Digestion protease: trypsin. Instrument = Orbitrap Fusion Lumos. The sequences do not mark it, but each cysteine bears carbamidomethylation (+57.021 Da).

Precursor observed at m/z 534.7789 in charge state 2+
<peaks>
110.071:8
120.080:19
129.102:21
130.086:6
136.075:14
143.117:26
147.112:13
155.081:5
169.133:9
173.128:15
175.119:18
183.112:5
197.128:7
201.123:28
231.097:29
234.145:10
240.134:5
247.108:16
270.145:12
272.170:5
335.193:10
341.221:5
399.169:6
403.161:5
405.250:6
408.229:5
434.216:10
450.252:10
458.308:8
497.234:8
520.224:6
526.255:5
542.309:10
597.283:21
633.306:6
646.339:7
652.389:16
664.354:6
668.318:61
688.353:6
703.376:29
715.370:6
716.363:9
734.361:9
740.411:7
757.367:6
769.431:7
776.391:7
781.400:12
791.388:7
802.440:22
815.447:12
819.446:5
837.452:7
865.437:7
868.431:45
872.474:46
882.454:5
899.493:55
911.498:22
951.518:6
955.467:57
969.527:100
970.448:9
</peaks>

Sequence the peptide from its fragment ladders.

Taking the precursor at m/z 534.7789 with its charge of 2+, we get a neutral mass of 1067.543 Da.

y-ion ladder, read starting at the C-terminus, from H2O plus a proton (19.018):
y1 175.119: +156.101 = R
y3 434.216: +259.097 = maybe C(+57.02) + V, or M + Q; order not shown
y4 597.283: +163.067 = Y
y5 668.318: +71.035 = A
y6 781.400: +113.082 = L/I
y7 868.431: +87.031 = S
y8 955.467: +87.036 = S
Last y -> MH+ (whole peptide): 113.08 = L/I

These steps get as far as LSSLAY<gap 259.097>R, leaving the gaps open. Mass does not tell L from I, so L stands for either.

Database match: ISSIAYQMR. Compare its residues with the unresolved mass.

259.097: QM, 259.099 by calculation
Total: 1067.543 Da calculated, 1067.543 Da from the precursor.

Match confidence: confident, 99%
Matched peaks: 668.318 -> y5, 955.467 -> y8, 868.431 -> y7, 201.123 -> b2, 597.283 -> y4, 175.119 -> y1, 173.128 -> a2, 136.075 -> imm. Y, 270.145 -> b3-H2O, 781.400 -> y6, 434.216 -> y3, 183.112 -> b2-H2O